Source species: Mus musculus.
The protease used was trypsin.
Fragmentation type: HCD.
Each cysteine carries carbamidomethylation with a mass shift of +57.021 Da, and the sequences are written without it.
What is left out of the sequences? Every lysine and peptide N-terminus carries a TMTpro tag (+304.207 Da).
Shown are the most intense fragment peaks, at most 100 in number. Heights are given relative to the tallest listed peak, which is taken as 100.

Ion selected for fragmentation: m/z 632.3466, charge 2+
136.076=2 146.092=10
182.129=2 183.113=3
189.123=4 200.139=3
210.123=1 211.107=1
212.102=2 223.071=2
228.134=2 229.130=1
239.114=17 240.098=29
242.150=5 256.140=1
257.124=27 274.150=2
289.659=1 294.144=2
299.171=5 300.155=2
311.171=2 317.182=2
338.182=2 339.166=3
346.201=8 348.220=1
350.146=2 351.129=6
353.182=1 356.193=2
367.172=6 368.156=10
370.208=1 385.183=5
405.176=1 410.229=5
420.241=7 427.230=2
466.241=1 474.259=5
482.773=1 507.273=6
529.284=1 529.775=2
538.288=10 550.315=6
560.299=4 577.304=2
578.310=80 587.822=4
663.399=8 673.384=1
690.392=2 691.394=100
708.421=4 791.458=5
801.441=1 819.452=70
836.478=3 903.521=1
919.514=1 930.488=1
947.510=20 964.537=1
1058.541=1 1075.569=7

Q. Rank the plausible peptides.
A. DSAIQQQVA, high

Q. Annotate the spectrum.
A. y2 (189.12), QV-CO internal (200.14), QV internal (228.13), QQ-CO internal (229.13), IQ internal (242.15), QQ internal (257.12), y3-H2O (299.17), y3-NH3 (300.16), y3 (317.18), QQV internal (356.19), IQQ internal (370.21), QQQ internal (385.18), b1 (420.24), y4-H2O (427.23), b2 (507.27), a3 (550.32), b3-H2O (560.30), b3 (578.31), a4 (663.40), b4-H2O (673.38), b4 (691.39), a5 (791.46), b5-H2O (801.44), b5 (819.45), a6 (919.51), b6-NH3 (930.49), b6 (947.51), b7-NH3 (1058.54), b7 (1075.57)

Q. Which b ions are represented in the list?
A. b1, b2, b3, b4, b5, b6 and b7.

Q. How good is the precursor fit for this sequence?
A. The calculated m/z equals 632.3468; accordingly, the error equals -0.4 ppm.

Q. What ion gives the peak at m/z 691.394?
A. m/z 691.394: b4, the first 4 residues (DSAI), charge 1+.